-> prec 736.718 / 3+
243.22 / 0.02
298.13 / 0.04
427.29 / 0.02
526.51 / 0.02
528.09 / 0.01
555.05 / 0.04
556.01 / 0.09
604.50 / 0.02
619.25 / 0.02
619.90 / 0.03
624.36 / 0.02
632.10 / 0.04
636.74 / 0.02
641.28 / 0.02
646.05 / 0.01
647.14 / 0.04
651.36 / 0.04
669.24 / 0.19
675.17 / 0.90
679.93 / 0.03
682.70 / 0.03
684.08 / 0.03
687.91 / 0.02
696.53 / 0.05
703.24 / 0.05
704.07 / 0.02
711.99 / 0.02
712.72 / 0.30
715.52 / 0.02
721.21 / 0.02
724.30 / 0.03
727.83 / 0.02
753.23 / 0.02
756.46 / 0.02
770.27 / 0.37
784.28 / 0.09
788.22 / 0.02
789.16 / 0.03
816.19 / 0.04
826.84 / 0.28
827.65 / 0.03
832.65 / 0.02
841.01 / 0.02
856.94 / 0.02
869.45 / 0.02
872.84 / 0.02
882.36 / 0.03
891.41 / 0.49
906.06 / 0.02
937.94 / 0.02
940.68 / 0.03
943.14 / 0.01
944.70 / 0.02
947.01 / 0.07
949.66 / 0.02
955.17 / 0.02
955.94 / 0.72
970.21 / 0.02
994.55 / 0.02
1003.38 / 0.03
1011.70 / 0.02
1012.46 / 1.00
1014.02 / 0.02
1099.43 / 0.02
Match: AIIEELDGEEGHVIASVIADK 99%
Chemical formula: C96H158N24O35
Share of listed intensity explained: 81%
Annotation: 1012.46 -> y19^2; 675.17 -> y19^3 or y13-18^2; 955.94 -> y18^2; 891.41 -> y17^2; 770.27 -> y15^2; 712.72 -> y14^2; 826.84 -> y16^2; 669.24 -> b6; 784.28 -> b7; 556.01 -> b5; 703.24 -> y7; 647.14 -> b12^2; 632.10 -> y6; 298.13 -> b3; 619.90 -> y12^2; 753.23 -> b14^2; 970.21 -> b9; 704.07 -> y7 isotope

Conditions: Protease used: trypsin. Spectra from Orbitrap Fusion Lumos, fragmentation method CID. Fragment tolerance: 0.5 m/z.